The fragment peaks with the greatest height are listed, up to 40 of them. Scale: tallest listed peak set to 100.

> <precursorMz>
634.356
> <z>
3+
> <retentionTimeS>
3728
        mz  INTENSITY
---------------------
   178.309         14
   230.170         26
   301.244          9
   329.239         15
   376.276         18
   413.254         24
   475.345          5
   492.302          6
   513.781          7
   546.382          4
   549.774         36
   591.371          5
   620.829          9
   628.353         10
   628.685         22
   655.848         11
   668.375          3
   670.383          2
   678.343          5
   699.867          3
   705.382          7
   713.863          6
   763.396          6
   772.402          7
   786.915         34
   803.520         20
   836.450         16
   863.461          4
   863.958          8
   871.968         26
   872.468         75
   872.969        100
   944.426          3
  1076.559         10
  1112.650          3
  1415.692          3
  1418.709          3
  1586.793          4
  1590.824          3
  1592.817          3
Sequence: (+229.16)-VYVGQGQDGISAVK(+229.16) plus a sodium ion in place of a proton (+21.982 Da), site not determined, probable, 90%
Measured neutral mass: 1900.046 Da
Peak identities: 230.17 -> whole tag; 301.24 -> a1; 329.24 -> b1; 376.28 -> y1; 475.35 -> y2; 492.30 -> b2; 546.38 -> y3; 591.37 -> b3; 628.35 -> parent-H2O+++; 628.69 -> parent-NH3+++; 655.85 -> y11++; 705.38 -> y12++; 786.92 -> y13++; 803.52 -> y6

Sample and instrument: The analysed material came from Arabidopsis thaliana. The sample: strain: Col-4; material: seedlings; genotype: wild type; medium: half-strength Murashige and Skoog, 1% sucrose, agar; fraction: 5. Cleavage enzyme: trypsin. MS/MS on Orbitrap Fusion Lumos, fragmentation by HCD.